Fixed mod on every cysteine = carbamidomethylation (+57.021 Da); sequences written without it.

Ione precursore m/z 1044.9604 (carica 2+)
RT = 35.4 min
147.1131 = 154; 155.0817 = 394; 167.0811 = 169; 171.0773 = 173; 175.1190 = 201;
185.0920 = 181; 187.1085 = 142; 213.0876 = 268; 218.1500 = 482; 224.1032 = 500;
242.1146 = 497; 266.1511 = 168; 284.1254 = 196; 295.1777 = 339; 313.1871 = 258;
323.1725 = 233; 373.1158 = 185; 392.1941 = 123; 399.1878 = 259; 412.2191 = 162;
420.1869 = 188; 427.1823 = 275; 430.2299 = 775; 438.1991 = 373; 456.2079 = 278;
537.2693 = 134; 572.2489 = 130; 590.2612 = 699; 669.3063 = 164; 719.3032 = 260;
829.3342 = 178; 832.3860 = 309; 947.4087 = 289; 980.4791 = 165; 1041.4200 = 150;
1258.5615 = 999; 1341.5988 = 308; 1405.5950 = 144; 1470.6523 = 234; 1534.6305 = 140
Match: GPSVDVEM[Oxidation]PDVDLECPDAK (confidence 99%)
Modifications: oxidation on M8 | Precursor error: +1.7 ppm | Cleavages seen: 13 of 18 | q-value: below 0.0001 | Protein match: AHNAK nucleoprotein (AHNAK, A0ABI8ARF9) | Species: Felis catus | Order not shown by the fragments: G1-P2, V4-D5, P9-V11, P16-D17
Interpreted peaks: y1 147.1131, b2 155.0817, PS-H2O internal 167.0811, PS internal 185.0920, SV internal 187.1085, PD internal 213.0876, y2 218.1500, b3-H2O 224.1032, b3 242.1146, PDA internal 284.1254, b4-H2O 323.1725, CPD internal 373.1158, PSVD internal 399.1878, y4-H2O 412.2191, PDVD internal 427.1823, y4 430.2299, b5-H2O 438.1991, b5 456.2079, b6-H2O 537.2693, y5-H2O 572.2489, y5 590.2612, PDVDLE internal 669.3063, y6 719.3032, y7 832.3860, y8 947.4087, y11 1258.5615, y12-CH4SO 1341.5988, y12 1405.5950, y13 1534.6305

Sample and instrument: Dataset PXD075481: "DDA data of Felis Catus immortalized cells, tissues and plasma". The specimen is from Felis catus. Sample conditions: material: brain tissue; health: healthy. Proteins were proteolysed with trypsin. Acquired on Q Exactive HF with HCD.